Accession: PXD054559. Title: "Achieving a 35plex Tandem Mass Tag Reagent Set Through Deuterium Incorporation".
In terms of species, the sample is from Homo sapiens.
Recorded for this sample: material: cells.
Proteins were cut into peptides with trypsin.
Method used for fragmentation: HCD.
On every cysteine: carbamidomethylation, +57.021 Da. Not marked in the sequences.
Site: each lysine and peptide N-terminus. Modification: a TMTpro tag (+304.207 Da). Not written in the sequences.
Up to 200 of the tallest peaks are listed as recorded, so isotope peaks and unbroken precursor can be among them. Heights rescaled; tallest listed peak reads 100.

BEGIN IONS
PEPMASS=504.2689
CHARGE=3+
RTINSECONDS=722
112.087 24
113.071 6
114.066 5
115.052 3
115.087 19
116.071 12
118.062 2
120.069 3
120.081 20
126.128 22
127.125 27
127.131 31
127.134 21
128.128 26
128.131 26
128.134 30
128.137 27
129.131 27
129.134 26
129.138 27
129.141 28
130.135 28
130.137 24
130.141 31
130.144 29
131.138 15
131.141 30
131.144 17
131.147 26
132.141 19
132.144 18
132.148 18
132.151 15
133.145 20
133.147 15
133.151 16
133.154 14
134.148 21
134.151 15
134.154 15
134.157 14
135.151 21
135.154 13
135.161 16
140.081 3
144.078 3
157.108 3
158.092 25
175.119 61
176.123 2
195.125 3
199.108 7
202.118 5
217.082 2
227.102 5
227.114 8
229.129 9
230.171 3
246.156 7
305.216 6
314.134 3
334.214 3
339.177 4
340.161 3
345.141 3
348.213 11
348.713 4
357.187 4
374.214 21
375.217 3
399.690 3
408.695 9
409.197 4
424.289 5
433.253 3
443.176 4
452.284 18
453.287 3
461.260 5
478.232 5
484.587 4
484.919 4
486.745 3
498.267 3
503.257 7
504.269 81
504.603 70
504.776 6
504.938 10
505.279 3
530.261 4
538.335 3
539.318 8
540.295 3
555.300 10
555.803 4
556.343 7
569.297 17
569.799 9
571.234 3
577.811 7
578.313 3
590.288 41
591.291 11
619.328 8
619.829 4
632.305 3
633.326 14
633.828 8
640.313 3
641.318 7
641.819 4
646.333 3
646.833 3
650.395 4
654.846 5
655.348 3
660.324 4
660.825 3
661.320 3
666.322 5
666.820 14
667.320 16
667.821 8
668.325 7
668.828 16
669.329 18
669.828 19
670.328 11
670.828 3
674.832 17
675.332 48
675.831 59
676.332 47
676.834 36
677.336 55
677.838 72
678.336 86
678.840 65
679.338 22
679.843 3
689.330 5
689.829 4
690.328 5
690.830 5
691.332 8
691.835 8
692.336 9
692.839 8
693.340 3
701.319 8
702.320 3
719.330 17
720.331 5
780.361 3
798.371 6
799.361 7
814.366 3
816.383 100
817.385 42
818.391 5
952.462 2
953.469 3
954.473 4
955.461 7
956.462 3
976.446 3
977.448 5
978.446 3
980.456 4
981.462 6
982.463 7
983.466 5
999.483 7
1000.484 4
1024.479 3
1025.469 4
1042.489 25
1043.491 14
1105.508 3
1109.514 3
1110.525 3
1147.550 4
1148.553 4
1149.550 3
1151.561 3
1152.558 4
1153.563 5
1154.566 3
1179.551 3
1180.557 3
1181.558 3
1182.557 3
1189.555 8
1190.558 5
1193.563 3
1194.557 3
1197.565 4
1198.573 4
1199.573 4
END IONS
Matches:
* FSRPESEQAR - very strong, 99%
Modifications: only the fixed ones | Molecular formula: C58[13C]7H104N18[15N]2O21 | Calculated monoisotopic mass: 1509.7860 Da | Backbone bonds with an ion: 8 of 9 | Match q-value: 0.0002 | Species: Homo sapiens | Residues the ladder does not order: S6-E7
Assignments: y1 at 175.119, y2 at 246.156, y3 at 374.214, y5 at 590.288, y6 at 719.330, y7 at 816.383, y7++ at 408.695, y8++ at 486.745, y9++ at 530.261, b1 at 452.284, b2 at 539.318, b3++ at 348.213, b5++ at 461.260, b7++ at 569.297, b8++ at 633.326, y1-H2O at 157.108, y1-NH3 at 158.092, y2-NH3 at 229.129, y3-NH3 at 357.187, y6-H2O at 701.319, y7-H2O at 798.371, y7-NH3 at 799.361, y7-H2O++ at 399.690, y8-H2O at 954.473, y8-NH3 at 955.461, y8-NH3++ at 478.232, y9-NH3 at 1042.489, b9-NH3++ at 660.324, a1 at 424.289, p-H2O+++ at 498.267, p+++ at 504.269, PES internal at 314.134, SEQ internal at 345.141, PESE internal at 443.176, PESEQ internal at 571.234, imm. R-NH3 at 112.087, imm. F at 120.081, cleaved tag at 305.216, tag reporter at 126.128, tag reporter at 127.125, tag reporter at 127.131, tag reporter at 127.134, tag reporter at 128.128, tag reporter at 128.131, tag reporter at 128.134, tag reporter at 128.137, tag reporter at 129.131, tag reporter at 129.134, tag reporter at 129.138, tag reporter at 129.141, tag reporter at 130.135, tag reporter at 130.137, tag reporter at 130.141, tag reporter at 130.144, tag reporter at 131.138, tag reporter at 131.141, tag reporter at 131.144, tag reporter at 131.147, tag reporter at 132.141, tag reporter at 132.144, tag reporter at 132.148, tag reporter at 132.151, tag reporter at 133.145, tag reporter at 133.147, tag reporter at 133.151, tag reporter at 133.154, tag reporter at 134.148, tag reporter at 134.151, tag reporter at 134.154, tag reporter at 134.157, tag reporter at 135.151, tag reporter at 135.154, tag reporter at 135.161, y1 M+1 at 176.123, b3++ M+1 at 348.713, y3 M+1 at 375.217, y7++ M+1 at 409.197, b1 M+1 at 453.287, p+++ M+1 at 504.603, p+++ M+2 at 504.938, b7++ M+1 at 569.799, y5 M+1 at 591.291, b8++ M+1 at 633.828, b9-NH3++ M+1 at 660.825, y6-H2O M+1 at 702.320, y6 M+1 at 720.331, y7 M+1 at 817.385, y7 M+2 at 818.391, y8-NH3 M+1 at 956.462, y9-NH3 M+1 at 1043.491